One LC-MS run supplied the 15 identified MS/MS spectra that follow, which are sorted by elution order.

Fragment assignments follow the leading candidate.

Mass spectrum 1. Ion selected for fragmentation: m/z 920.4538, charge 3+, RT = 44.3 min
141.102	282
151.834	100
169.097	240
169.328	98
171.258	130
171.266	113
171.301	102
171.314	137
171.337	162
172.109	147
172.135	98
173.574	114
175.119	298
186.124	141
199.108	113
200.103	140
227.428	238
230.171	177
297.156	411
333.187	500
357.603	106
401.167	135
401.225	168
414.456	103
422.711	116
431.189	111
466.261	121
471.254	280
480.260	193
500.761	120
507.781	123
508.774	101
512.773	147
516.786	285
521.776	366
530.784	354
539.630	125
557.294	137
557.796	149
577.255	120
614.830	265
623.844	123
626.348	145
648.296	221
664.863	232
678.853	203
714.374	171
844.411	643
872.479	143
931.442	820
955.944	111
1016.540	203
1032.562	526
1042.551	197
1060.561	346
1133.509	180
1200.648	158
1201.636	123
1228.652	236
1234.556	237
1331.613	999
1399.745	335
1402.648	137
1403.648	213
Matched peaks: 175.119 y1, 333.187 y3, 577.255 y5, 648.296 y6, 844.411 y8, 422.711 y8++, 931.442 y9, 1133.509 y11, 1234.556 y12, 1331.613 y13, 1402.648 y14, 401.225 b6++, 872.479 b7, 480.260 b8++, 1060.561 b9, 530.784 b9++, 1228.652 b11, 614.830 b11++, 678.853 b12++, 714.374 b13++, 431.189 y4-NH3, 626.348 b4-NH3, 471.254 b8-H2O++, 1042.551 b9-H2O, 521.776 b9-H2O++, 1032.562 a9, 1200.648 a11, 141.102 int. PA-CO, 169.097 int. PA, 172.109 int. AQ-CO, 199.108 int. TP, 200.103 int. AQ, 297.156 int. PAQ, 401.167 int. PTSD, 230.171 cleaved tag, 1403.648 y14 iso1
Peptide matches:
  [TMT6plex]-RDAAASASTPAQAPTSDSPVAEDASR with an M+1 precursor 99%

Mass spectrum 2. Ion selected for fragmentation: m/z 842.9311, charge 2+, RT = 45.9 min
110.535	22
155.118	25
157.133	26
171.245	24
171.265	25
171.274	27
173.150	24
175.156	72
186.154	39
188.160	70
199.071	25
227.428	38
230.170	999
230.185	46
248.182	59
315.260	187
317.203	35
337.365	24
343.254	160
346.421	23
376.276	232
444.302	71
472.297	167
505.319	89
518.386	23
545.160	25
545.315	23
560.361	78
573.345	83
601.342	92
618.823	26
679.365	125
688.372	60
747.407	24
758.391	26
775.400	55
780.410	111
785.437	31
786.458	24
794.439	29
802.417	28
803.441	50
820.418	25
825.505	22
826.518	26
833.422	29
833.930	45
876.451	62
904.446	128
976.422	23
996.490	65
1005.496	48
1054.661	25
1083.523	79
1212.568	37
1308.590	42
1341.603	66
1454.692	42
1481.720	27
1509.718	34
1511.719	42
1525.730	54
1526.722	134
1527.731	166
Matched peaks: 376.276 y1, 505.319 y2, 679.365 y3, 780.410 y4, 996.490 y6, 1083.523 y7, 1212.568 y8, 1341.603 y9, 343.254 b1, 472.297 b2, 601.342 b3, 688.372 b4, 775.400 b5, 904.446 b6, 1005.496 b7, 1308.590 b9, 315.260 a1, 444.302 a2, 573.345 a3, 747.407 a5, 876.451 a6, 833.422 precursor-H2O++, 230.170 cleaved tag, 833.930 precursor-H2O++ iso1
Peptide matches:
  [+229.1629]-IEESSETC[+71.0371]EK[+229.1629] with an M+1 precursor 90%

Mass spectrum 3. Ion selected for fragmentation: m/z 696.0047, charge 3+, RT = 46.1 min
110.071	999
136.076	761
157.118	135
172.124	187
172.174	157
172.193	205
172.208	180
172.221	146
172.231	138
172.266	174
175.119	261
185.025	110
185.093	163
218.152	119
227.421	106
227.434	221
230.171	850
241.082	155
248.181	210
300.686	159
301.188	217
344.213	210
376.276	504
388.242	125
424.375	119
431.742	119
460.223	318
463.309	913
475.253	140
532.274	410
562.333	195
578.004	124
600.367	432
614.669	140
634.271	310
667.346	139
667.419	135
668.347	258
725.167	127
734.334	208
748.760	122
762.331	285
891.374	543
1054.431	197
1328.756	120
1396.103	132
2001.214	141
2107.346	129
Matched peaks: 376.276 y1, 463.309 y2, 600.367 y3, 300.686 y3++, 460.223 b2, 634.271 b3, 762.331 b4, 891.374 b5, 1054.431 b6, 734.334 a4, 110.071 immonium H, 136.076 immonium Y, 230.171 cleaved tag, 301.188 y3++ iso1
Peptide matches:
  [+229.1629]-DDC[+71.0371]QEYTTEVHSK[+229.1629] with an M+2 precursor 85%

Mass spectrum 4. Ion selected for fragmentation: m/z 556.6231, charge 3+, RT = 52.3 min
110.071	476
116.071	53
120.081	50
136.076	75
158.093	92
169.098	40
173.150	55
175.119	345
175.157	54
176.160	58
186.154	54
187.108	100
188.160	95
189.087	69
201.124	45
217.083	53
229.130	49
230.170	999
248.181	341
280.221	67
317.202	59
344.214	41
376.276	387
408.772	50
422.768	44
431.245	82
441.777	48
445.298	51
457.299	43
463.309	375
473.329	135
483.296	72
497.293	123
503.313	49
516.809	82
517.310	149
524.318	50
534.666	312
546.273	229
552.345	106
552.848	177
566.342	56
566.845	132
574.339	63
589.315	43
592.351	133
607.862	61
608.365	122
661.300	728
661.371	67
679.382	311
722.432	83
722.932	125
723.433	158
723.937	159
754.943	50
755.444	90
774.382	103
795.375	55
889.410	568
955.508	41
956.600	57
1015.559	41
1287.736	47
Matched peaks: 376.276 y1, 463.309 y2, 592.351 y3, 679.382 y4, 317.202 b1, 431.245 b2, 546.273 b3, 661.300 b4, 774.382 b5, 889.410 b6, 445.298 y2-H2O, 574.339 y3-H2O, 661.371 y4-H2O, 230.170 cleaved tag
Peptide matches:
  [TMT6plex]-SNDDLDVSESK[TMT6plex] with an M+1 precursor 99%

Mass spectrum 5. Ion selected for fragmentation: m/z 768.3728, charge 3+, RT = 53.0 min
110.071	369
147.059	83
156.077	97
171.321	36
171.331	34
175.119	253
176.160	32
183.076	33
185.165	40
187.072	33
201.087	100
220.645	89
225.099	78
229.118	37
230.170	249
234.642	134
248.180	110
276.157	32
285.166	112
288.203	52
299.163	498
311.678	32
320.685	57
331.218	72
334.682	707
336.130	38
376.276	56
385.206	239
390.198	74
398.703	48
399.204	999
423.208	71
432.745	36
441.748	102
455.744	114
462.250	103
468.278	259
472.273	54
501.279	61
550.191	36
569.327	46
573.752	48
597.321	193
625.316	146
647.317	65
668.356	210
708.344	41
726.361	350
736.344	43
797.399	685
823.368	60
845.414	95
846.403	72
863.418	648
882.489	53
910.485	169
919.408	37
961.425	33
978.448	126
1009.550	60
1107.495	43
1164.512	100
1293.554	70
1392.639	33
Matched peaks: 175.119 y1, 288.203 y2, 462.250 y3, 625.316 y4, 726.361 y5, 863.418 y6, 978.448 y7, 1107.495 y8, 1164.512 y9, 1293.554 y10, 331.218 b1, 468.278 b2, 234.642 b2++, 597.321 b3, 299.163 b3++, 668.356 b4, 334.682 b4++, 797.399 b5, 399.204 b5++, 910.485 b6, 455.744 b6++, 1009.550 b7, 708.344 y5-H2O, 845.414 y6-H2O, 423.208 y6-H2O++, 961.425 y7-NH3, 573.752 y9-H2O++, 390.198 b5-H2O++, 569.327 a3, 882.489 a6, 183.076 int. EA-H2O, 187.072 int. EG, 201.087 int. EA, 229.118 int. VE, 110.071 immonium H, 230.170 cleaved tag
Peptide matches:
  [+229.1629]-THEAEIVEGEN[+0.9840]HTYC[+71.0371]IR with an M+1 precursor 90%

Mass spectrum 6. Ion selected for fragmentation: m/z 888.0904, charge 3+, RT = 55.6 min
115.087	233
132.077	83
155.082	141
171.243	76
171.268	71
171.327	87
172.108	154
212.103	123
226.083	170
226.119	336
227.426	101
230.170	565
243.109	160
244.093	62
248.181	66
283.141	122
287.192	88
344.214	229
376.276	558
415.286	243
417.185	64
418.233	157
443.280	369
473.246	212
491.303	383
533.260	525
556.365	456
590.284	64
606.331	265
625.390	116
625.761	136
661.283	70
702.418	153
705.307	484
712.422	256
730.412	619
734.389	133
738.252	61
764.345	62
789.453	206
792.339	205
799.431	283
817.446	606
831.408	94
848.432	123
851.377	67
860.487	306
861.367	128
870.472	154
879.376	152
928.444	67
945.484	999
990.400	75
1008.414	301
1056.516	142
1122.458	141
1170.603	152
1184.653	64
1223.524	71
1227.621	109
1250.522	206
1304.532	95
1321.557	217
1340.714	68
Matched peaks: 376.276 y1, 491.303 y2, 606.331 y3, 734.389 y4, 848.432 y5, 945.484 y6, 473.246 y6++, 1170.603 y8, 1227.621 y9, 1340.714 y10, 287.192 b1, 418.233 b2, 533.260 b3, 590.284 b4, 705.307 b5, 792.339 b6, 879.376 b7, 1008.414 b8, 1122.458 b9, 1250.522 b10, 1321.557 b11, 831.408 y5-NH3, 1056.516 y7-NH3, 861.367 b7-H2O, 990.400 b8-H2O, 1304.532 b11-NH3, 764.345 a6, 851.377 a7, 155.082 int. GP, 212.103 int. PN, 226.083 int. EN-H2O, 226.119 int. PQ, 243.109 int. NQ, 244.093 int. EN, 283.141 int. GPQ, 230.170 cleaved tag
Peptide matches:
  [TMT6plex]-GMN[Deamidated]GDSSENQALGPQPNQDDK[TMT6plex] with an M+1 precursor 90%

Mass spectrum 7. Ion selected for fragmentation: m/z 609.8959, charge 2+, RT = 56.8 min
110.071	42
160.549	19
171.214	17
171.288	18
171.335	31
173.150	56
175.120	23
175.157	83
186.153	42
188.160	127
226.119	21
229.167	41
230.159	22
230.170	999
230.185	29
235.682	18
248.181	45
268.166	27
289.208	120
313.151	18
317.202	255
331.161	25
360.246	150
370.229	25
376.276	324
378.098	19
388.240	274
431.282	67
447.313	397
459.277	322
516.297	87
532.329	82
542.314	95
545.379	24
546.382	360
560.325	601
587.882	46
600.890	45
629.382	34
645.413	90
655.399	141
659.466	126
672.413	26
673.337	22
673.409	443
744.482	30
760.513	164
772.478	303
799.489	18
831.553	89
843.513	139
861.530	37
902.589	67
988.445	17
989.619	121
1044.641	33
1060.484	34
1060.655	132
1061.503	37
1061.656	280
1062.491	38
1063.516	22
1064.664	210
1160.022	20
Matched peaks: 376.276 y1, 447.313 y2, 546.382 y3, 659.466 y4, 760.513 y5, 831.553 y6, 902.589 y7, 317.202 b1, 388.240 b2, 459.277 b3, 560.325 b4, 673.409 b5, 772.478 b6, 843.513 b7, 370.229 b2-H2O, 542.314 b4-H2O, 655.399 b5-H2O, 289.208 a1, 360.246 a2, 431.282 a3, 532.329 a4, 645.413 a5, 744.482 a6, 600.890 precursor-H2O++, 230.170 cleaved tag
Peptide matches:
  [TMT6plex]-SAATIVAK[TMT6plex] 99%

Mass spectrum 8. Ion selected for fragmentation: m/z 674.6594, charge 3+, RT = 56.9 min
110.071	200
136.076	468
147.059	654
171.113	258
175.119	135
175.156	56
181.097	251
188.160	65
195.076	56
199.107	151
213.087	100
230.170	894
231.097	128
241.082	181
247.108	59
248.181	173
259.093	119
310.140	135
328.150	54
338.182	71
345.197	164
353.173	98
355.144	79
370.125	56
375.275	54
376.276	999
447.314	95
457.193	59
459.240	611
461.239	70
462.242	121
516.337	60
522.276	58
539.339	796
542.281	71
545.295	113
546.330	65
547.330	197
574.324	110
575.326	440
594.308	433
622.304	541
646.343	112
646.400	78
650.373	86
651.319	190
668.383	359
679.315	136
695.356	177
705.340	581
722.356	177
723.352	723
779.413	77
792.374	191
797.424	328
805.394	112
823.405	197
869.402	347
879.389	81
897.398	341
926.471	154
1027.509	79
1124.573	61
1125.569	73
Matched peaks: 376.276 y1, 539.339 y2, 668.383 y3, 797.424 y4, 926.471 y5, 1027.509 y6, 1124.573 y7, 345.197 b1, 459.240 b2, 622.304 b3, 723.352 b4, 897.398 b5, 650.373 y3-H2O, 779.413 y4-H2O, 705.340 b4-H2O, 879.389 b5-H2O, 594.308 a3, 695.356 a4, 869.402 a5, 171.113 int. PT-CO, 181.097 int. PT-H2O, 199.107 int. PT, 213.087 int. TE-H2O, 231.097 int. TE, 241.082 int. EE-H2O, 259.093 int. EE, 310.140 int. PTE-H2O, 328.150 int. PTE, 457.193 int. PTEE, 136.076 immonium Y, 230.170 cleaved tag, 1125.569 y7 iso1
Peptide matches:
  [+229.1629]-DNYTC[+71.0371]PTEEEYK[+229.1629] with an M+1 precursor 90%

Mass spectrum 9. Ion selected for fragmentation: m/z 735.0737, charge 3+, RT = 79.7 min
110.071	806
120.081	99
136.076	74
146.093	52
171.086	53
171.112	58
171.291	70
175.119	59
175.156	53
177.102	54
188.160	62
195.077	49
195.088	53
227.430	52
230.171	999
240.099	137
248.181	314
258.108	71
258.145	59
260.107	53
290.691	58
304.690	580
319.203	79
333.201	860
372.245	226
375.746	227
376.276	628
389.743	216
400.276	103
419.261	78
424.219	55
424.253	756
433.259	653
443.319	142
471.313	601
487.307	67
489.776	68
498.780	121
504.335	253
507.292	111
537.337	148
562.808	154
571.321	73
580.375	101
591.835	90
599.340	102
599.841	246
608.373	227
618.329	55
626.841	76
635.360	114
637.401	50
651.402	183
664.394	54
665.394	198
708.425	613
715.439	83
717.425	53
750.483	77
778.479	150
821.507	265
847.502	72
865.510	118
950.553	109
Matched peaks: 376.276 y1, 504.335 y2, 651.402 y3, 708.425 y4, 821.507 y5, 950.553 y6, 372.245 b2, 471.313 b3, 608.373 b4, 304.690 b4++, 665.394 b5, 333.201 b5++, 778.479 b6, 389.743 b6++, 865.510 b7, 433.259 b7++, 498.780 b8++, 562.808 b9++, 626.841 b10++, 487.307 y2-NH3, 847.502 b7-H2O, 424.253 b7-H2O++, 489.776 b8-H2O++, 618.329 b10-NH3++, 443.319 a3, 580.375 a4, 637.401 a5, 750.483 a6, 171.112 int. AV, 195.088 int. HG, 240.099 int. QE-H2O, 258.108 int. QE, 258.145 int. GLS, 260.107 int. MQ, 110.071 immonium H, 120.081 immonium F, 230.171 cleaved tag
Peptide matches:
  [TMT6plex]-AAVHGLSMQQEIGFQK[TMT6plex] with an M+1 precursor 95%

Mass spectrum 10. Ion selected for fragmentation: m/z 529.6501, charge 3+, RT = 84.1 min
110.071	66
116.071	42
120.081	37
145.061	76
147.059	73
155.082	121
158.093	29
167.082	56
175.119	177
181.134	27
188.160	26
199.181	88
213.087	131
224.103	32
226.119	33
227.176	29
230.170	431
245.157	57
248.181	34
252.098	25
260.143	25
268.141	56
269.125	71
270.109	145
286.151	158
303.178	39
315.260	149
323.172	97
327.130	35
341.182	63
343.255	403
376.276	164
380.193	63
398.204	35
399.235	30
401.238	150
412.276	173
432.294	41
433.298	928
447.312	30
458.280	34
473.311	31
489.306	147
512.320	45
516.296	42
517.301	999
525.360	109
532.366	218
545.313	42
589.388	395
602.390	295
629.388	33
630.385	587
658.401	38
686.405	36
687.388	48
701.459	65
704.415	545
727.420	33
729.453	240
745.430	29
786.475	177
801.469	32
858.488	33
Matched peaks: 376.276 y1, 433.298 y2, 532.366 y3, 589.388 y4, 704.415 y5, 801.469 y6, 401.238 y6++, 858.488 y7, 343.255 b1, 517.301 b2, 630.385 b3, 729.453 b4, 786.475 b5, 687.388 y5-NH3, 315.260 a1, 489.306 a2, 602.390 a3, 701.459 a4, 155.082 int. GP, 213.087 int. PN[+0.9840], 270.109 int. GPN[+0.9840], 327.130 int. GPN[+0.9840]G, 230.170 cleaved tag
Peptide matches:
  [+229.1629]-IC[+71.0371]IVGPN[+0.9840]GVGK[+229.1629] 90%

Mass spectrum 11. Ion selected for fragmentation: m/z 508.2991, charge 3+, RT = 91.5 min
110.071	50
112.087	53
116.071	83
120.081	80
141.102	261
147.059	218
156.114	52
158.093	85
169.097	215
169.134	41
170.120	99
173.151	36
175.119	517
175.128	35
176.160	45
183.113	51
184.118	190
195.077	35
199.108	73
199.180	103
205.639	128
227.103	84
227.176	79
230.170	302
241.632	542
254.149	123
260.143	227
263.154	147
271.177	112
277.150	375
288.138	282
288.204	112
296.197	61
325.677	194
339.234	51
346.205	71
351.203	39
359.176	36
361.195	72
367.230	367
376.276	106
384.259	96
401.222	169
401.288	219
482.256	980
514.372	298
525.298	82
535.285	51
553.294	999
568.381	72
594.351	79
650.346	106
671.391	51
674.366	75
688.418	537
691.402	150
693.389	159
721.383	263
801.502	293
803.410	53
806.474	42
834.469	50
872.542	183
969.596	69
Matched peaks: 175.119 y1, 288.204 y2, 401.288 y3, 514.372 y4, 688.418 y5, 801.502 y6, 872.542 y7, 969.596 y8, 367.230 b1, 184.118 b1++, 482.256 b2, 241.632 b2++, 553.294 b3, 277.150 b3++, 650.346 b4, 325.677 b4++, 721.383 b5, 361.195 b5++, 834.469 b6, 158.093 y1-NH3, 271.177 y2-NH3, 384.259 y3-NH3, 671.391 y5-NH3, 535.285 b3-H2O, 339.234 a1, 525.298 a3, 693.389 a5, 806.474 a6, 141.102 int. AP-CO, 169.097 int. AP, 199.180 int. LL-CO, 227.176 int. LL, 260.143 int. LC[+71.0371]-CO, 288.138 int. LC[+71.0371], 359.176 int. ALC[+71.0371], 401.222 int. LC[+71.0371]L, 110.071 immonium H, 112.087 immonium R-NH3, 230.170 cleaved tag
Peptide matches:
  [+229.1629]-HDAPALC[+71.0371]LLLR with an M+1 precursor 90%

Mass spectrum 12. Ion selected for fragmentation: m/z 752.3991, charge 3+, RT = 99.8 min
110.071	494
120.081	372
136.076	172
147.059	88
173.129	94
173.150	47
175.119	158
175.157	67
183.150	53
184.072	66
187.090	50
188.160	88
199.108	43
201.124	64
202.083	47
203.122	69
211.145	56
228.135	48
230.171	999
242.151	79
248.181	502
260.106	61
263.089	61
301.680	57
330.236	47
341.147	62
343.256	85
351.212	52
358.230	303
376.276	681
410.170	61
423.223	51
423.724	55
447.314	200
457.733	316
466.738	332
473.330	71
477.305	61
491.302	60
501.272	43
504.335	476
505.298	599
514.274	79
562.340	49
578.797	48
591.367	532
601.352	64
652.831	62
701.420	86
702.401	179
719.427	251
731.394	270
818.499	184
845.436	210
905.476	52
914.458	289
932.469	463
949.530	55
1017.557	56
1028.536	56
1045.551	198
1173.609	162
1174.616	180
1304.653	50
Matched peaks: 376.276 y1, 447.314 y2, 504.335 y3, 591.367 y4, 719.427 y5, 818.499 y6, 949.530 y7, 358.230 b1, 505.298 b2, 731.394 b4, 845.436 b5, 932.469 b6, 1045.551 b7, 1173.609 b8, 1304.653 b9, 701.420 y5-H2O, 702.401 y5-NH3, 351.212 y5-H2O++, 914.458 b6-H2O, 1028.536 b7-NH3, 330.236 a1, 477.305 a2, 1017.557 a7, 173.129 int. SL-CO, 184.072 int. NS-H2O, 201.124 int. SL, 202.083 int. NS, 228.135 int. VQ, 242.151 int. LQ, 260.106 int. QM, 263.089 int. MM, 341.147 int. PEN, 120.081 immonium F, 230.171 cleaved tag, 1174.616 b8 iso1
Peptide matches:
  [TMT6plex]-QFPENSLQMMVQSGAK[TMT6plex] with an M+2 precursor 99%

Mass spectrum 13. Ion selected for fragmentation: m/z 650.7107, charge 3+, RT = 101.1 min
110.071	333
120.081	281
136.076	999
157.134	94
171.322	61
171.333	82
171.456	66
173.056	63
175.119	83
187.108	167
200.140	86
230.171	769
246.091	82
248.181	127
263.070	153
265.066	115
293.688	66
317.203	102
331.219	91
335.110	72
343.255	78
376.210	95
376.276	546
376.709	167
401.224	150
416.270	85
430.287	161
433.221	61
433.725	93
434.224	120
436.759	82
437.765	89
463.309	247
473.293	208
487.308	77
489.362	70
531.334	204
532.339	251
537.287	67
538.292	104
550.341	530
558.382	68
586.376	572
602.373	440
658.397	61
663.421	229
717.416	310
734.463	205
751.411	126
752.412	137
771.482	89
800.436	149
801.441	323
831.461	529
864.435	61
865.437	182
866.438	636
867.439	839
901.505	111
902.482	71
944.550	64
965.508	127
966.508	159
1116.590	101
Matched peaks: 376.276 y1, 463.309 y2, 550.341 y3, 663.421 y4, 734.463 y5, 317.203 b1, 416.270 b2, 473.293 b3, 586.376 b4, 717.416 b5, 831.461 b6, 944.550 b7, 1116.590 b9, 558.382 a4, 401.224 int. VGLM, 230.171 cleaved tag
Peptide matches:
  [TMT6plex]-SVGLMNIDGVAISSK[TMT6plex] with an M+1 precursor 99%

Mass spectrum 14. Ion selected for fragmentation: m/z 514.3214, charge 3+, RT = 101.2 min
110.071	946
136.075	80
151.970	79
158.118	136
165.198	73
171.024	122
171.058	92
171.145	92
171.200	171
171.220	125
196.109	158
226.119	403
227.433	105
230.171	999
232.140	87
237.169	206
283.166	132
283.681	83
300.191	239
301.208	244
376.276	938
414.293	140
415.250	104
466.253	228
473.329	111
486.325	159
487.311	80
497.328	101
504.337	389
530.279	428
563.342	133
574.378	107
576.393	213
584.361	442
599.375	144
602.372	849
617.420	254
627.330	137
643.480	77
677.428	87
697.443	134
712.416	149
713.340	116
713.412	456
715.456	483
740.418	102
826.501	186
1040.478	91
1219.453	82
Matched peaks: 376.276 y1, 473.329 y2, 237.169 y2++, 599.375 y4, 300.191 y4++, 713.412 y6, 826.501 y7, 301.208 b1, 414.293 b2, 602.372 b4, 715.456 b5, 497.328 b3-H2O, 584.361 b4-H2O, 697.443 b5-H2O, 574.378 a4, 230.171 cleaved tag
Peptide matches:
  [TMT6plex]-AITSLLGGGS[Dehydrated]PK[TMT6plex] 85%

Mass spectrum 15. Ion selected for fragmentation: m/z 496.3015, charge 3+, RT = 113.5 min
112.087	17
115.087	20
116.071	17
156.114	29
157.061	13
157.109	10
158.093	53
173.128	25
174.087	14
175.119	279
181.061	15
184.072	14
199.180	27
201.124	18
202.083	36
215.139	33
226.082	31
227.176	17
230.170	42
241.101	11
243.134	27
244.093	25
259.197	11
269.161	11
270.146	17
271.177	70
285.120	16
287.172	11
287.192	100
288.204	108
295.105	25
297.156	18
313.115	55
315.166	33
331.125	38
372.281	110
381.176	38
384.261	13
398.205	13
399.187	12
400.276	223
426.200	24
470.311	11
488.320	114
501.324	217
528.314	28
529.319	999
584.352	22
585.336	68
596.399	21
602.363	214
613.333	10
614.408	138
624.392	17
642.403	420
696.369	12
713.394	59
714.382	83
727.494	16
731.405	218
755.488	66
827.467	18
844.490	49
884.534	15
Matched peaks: 175.119 y1, 288.204 y2, 488.320 y4, 602.363 y5, 731.405 y6, 844.490 y7, 287.192 b1, 400.276 b2, 529.319 b3, 642.403 b4, 755.488 b5, 884.534 b6, 157.109 y1-H2O, 158.093 y1-NH3, 271.177 y2-NH3, 384.261 y3-NH3, 470.311 y4-H2O, 584.352 y5-H2O, 585.336 y5-NH3, 713.394 y6-H2O, 714.382 y6-NH3, 827.467 y7-NH3, 624.392 b4-H2O, 259.197 a1, 372.281 a2, 501.324 a3, 614.408 a4, 727.494 a5, 173.128 int. SL-CO, 174.087 int. NS-CO, 184.072 int. NS-H2O, 199.180 int. LL-CO, 201.124 int. SL, 202.083 int. NS, 215.139 int. LE-CO, 226.082 int. EN-H2O, 227.176 int. LL, 243.134 int. LE, 244.093 int. EN, 297.156 int. NSL-H2O, 313.115 int. ENS-H2O, 315.166 int. NSL, 331.125 int. ENS, 112.087 immonium R-NH3, 230.170 cleaved tag
Peptide matches:
  [TMT6plex]-GLELLENSLLR with an M+1 precursor 99%

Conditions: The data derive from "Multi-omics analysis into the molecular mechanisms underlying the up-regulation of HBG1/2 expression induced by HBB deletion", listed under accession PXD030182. The sample was sourced from Homo sapiens. Conditions of this sample: strain: HUDEP2; material: cells; mixed conditions: wild type and HBB knockout. Enzyme: trypsin. Note that the data were acquired on LTQ Orbitrap with HCD fragmentation.